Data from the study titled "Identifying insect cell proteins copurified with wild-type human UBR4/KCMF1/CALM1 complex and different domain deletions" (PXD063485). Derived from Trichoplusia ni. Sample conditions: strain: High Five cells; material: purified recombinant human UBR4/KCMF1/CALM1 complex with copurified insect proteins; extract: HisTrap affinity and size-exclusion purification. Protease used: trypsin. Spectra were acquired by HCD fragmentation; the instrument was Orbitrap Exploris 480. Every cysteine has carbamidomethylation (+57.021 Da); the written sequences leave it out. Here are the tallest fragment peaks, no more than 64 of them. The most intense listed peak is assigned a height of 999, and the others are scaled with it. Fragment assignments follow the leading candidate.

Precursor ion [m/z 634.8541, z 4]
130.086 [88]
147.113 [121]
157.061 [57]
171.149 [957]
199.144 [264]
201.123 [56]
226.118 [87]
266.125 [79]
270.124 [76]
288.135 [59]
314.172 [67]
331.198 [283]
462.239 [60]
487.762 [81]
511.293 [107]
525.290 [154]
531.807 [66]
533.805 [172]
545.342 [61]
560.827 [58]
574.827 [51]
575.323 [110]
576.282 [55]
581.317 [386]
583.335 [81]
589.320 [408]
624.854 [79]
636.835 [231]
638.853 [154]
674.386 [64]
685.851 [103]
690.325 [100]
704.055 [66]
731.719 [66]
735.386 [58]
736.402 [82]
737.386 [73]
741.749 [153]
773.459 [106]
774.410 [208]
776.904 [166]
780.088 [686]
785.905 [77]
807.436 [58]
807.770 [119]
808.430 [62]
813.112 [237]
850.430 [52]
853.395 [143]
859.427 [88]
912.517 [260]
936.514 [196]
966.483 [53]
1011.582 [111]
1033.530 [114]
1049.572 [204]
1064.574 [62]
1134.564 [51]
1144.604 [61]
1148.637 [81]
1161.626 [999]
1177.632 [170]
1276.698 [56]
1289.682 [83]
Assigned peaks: 1161.626: y9, 171.149: a2, 780.088: y19(3+), 581.317: y9(2+), 199.144: b2, 813.112: y20(3+), 636.835: y10-NH3(2+), 936.514: y7, 741.749: y18(3+), 147.113: y1, 773.459: y6, 130.086: y1-NH3, 226.118: int. QP, 1289.682: y10, 266.125: int. HQ, 314.172: b3, 704.055: y17(3+), 674.386: y5, 1064.574: y8, 545.342: y4, 1144.604: y9-NH3, 201.123: int. SL
Call: VVDIVLRDSLHQPQYVERLEK (0.99)
Modified residues: none
Elemental formula: C113H186N32O34
Calculated mass: 2535.3809 Da
Backbone bonds with an ion: 12 of 20
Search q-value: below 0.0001
Source protein: ubiquitinyl hydrolase 1 (LOC113492721, A0A7E5VD15)
Species: Trichoplusia ni
Precursor neutral mass: 2535.387 Da
Order not fixed by the main ion series: V5-H11, R18-E20